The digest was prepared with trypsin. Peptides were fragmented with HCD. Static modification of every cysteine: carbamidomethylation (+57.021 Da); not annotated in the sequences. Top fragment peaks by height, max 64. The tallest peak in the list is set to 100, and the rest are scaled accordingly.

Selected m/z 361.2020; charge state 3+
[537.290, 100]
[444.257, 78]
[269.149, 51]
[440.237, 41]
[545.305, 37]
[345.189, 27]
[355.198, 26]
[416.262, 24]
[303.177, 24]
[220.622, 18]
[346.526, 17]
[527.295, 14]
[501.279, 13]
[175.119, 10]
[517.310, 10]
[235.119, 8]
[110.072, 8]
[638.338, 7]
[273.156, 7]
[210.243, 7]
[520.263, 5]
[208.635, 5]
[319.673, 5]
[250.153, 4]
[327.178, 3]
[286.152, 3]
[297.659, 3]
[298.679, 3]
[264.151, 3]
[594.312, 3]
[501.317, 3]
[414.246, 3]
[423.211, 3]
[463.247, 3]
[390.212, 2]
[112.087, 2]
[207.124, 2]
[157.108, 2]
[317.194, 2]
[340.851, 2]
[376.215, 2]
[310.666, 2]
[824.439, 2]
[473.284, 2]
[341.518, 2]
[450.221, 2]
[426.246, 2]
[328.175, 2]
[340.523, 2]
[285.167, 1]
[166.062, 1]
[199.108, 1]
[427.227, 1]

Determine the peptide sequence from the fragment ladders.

The 3+ precursor ion, m/z 361.2020, has neutral mass 1080.584 Da.

y ions, from the C-terminus, starting at water plus a proton (19.018):
y1 175.119: +156.101 = R
y2 303.177: +128.058 = Q
y3 440.237: +137.060 = H
y4 537.290: +97.053 = P
y5 638.338: +101.048 = T
y7 824.439: +186.101 = maybe S + V; order not shown
Gap from the last y ion to MH+: 257.15 = maybe E + K, or R + T; order not shown

Start at 1.007 (a proton) and follow the b series from the N-terminus:
b? 345.189: +344.182 = residues left unassigned
b? 444.257: +99.068 = V
b? 545.305: +101.048 = T

From b 345.189, y 824.439 and the neutral mass: 87.03 = S

Putting the steps together: [257.15]SVTPHQR. This is not a full sequence.

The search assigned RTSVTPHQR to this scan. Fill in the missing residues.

The gap of 257.15 is RT, calculated 257.149.
The peptide's calculated mass is 1080.579 Da.

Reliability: 99%
Assigned peaks:
ion	m/z
y1	175.119
y2	303.177
y3	440.237
y3^2+	220.622
y4	537.290
y4^2+	269.149
y5	638.338
y5^2+	319.673
y7	824.439
y8^2+	463.247
b3	345.189
b4	444.257
b5	545.305
b5^2+	273.156
b7^2+	390.212
y1-H2O	157.108
y2-H2O	285.167
y2-NH3	286.152
y3-NH3	423.211
y4-NH3	520.263
y5-H2O^2+	310.666
b3-H2O	327.178
b4-H2O	426.246
b4-NH3	427.227
b5-H2O	527.295
b5-H2O^2+	264.151
a3	317.194
a4	416.262
a5	517.310
p-H2O^3+	355.198
internal TP	199.108
internal PH-CO	207.124
internal PH	235.119
immonium H	110.072
immonium R-NH3	112.087